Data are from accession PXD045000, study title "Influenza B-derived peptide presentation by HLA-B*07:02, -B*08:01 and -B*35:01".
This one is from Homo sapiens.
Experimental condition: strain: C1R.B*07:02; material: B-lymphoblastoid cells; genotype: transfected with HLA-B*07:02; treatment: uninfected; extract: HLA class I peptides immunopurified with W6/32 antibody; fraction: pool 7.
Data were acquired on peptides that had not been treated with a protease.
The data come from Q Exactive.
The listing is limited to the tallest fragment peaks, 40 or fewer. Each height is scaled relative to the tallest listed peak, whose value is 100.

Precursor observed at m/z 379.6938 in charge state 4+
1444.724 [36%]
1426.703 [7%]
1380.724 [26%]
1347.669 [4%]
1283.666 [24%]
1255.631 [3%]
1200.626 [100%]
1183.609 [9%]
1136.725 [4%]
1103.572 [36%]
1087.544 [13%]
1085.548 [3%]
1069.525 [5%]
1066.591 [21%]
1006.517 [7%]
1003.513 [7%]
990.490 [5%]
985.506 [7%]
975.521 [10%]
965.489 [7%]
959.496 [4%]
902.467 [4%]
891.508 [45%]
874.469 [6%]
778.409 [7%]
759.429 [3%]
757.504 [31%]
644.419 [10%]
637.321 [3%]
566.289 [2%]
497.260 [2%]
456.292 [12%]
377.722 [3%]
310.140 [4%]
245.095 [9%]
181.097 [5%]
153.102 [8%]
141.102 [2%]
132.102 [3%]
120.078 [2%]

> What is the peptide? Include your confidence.
APM[Oxidation]PPDHFYRRL
Reliability: very high, 99%

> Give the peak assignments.
120.078,imm. F
132.102,y1
141.102,a2
245.095,int(PM[Oxidation])
310.140,int(PPD)
377.722,y5^2
874.469,y6-17
891.508,y6
1006.517,y7
1085.548,y8-18
1103.572,y8
1183.609,y9-17
1200.626,y9
1283.666,y10-64
1347.669,y10
1380.724,y11-64
1426.703,y11-18
1444.724,y11

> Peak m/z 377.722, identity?
The ion at m/z 377.722 is y5^2, corresponding to the last 5 residues (FYRRL), charge 2+.

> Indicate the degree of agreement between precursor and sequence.
The m/z calculates to 379.6936, so the error is +0.6 ppm.

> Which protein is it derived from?
Ribosomal oxygenase 1 (RIOX1, Q9H6W3), residues 211 to 222.

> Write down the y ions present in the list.
y1, y5, y6, y7, y8, y9, y10 and y11.